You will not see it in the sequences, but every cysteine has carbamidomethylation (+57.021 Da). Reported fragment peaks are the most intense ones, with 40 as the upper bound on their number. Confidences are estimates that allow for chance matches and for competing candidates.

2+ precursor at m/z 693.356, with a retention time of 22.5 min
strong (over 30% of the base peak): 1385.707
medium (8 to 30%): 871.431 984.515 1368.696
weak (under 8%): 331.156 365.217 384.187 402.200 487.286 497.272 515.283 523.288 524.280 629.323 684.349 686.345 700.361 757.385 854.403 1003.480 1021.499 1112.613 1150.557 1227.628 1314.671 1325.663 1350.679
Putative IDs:
* ASDKINAYGTFAK: confident, 99%
Molecular formula: C62H96N16O20
Theoretical neutral mass: 1384.6987 Da
Matched intensity: 92%
Bond coverage: 9 of 12
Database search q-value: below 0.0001
Species: Flavobacterium johnsoniae
Neutral mass: 1384.697 Da
Order not fixed by the main ion series: G9-T10, F11-K13
Explained peaks: 1385.71: prec, 871.43: y8, 984.52: y9, 1112.61: y10, 515.28: b5, 1227.63: y11, 1314.67: y12, 686.35: y6, 757.39: y7, 523.29: y5, 402.20: b4, 684.35: prec-H2O++, 700.36: b7, 497.27: b5-H2O, 629.32: b6, 1021.50: b10, 1003.48: b10-H2O, 1150.56: b11-H2O, 365.22: y3, 384.19: b4-H2O, 487.29: a5, 854.40: y8-NH3

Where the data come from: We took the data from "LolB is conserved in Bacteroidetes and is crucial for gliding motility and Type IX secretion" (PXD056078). The sample derives from Flavobacterium johnsoniae. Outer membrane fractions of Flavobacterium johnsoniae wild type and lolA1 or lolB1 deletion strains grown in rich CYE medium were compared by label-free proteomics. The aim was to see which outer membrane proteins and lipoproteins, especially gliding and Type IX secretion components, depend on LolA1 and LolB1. Digested with trypsin. MS instrument: timsTOF Pro.